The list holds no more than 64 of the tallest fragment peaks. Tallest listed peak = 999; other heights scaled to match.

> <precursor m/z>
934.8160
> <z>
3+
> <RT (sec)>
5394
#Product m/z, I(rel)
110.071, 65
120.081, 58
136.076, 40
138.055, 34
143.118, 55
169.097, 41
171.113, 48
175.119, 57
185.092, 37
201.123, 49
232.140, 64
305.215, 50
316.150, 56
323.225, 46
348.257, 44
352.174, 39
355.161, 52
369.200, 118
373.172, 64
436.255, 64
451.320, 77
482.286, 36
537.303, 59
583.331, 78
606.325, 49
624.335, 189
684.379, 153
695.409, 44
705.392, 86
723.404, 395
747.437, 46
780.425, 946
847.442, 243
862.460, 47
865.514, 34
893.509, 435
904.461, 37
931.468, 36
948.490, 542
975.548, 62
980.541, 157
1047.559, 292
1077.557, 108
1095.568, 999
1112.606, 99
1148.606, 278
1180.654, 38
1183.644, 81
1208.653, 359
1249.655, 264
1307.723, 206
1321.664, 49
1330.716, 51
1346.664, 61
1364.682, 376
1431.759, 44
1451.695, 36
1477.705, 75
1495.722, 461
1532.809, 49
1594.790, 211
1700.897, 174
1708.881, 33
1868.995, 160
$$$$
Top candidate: (+304.21)-MTSVGLSDIVMDTTVTYTTIHGR
Probability correct: 0.99
Modifications: a TMTpro tag on the N-terminus | Elemental formula: C114[13C]7H201N29[15N]2O40S2 | Calculated mass: 2801.4264 Da | Error: -0.1 ppm | Explained intensity: 85% | Backbone bonds with an ion: 22 of 22 | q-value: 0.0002 | Source protein: Heparan sulfate proteoglycan 2 (Hspg2, F1LTJ5) | Taxon: Rattus norvegicus | Precursor neutral mass: 2801.426 Da
Marked peaks: Imm-H at 110.071, Imm-Y at 136.076, internal GL-CO at 143.118, internal GL at 171.113, y1 at 175.119, internal LS at 201.123, y2 at 232.140, tag ion at 305.215, internal LSD at 316.150, y3-NH3 at 352.174, y3 at 369.200, internal GLSD at 373.172, b1 at 436.255, y4 at 482.286, b2 at 537.303, y5 at 583.331, b3-H2O at 606.325, b3 at 624.335, y6 at 684.379, a4 at 695.409, b4-H2O at 705.392, b4 at 723.404, b5 at 780.425, y7 at 847.442, a6 at 865.514, b6 at 893.509, y8-NH3 at 931.468, y8 at 948.490, b7 at 980.541, y9 at 1047.559, b8-H2O at 1077.557, b8 at 1095.568, y10 at 1148.606, a9 at 1180.654, b9 at 1208.653, y11 at 1249.655, b10 at 1307.723, y12-H2O at 1346.664, y12 at 1364.682, y13-H2O at 1477.705, y13 at 1495.722, y14 at 1594.790

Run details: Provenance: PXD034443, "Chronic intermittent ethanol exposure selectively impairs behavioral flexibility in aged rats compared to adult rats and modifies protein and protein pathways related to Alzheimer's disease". The material is from Rattus norvegicus. Sample conditions: material: hippocampus; time: aged (70 weeks old at start); tmt mix: ethanol gavage and water gavage rats; fraction: 7. Protein digestion was performed with trypsin. Measurements were performed with Q Exactive HF as the instrument.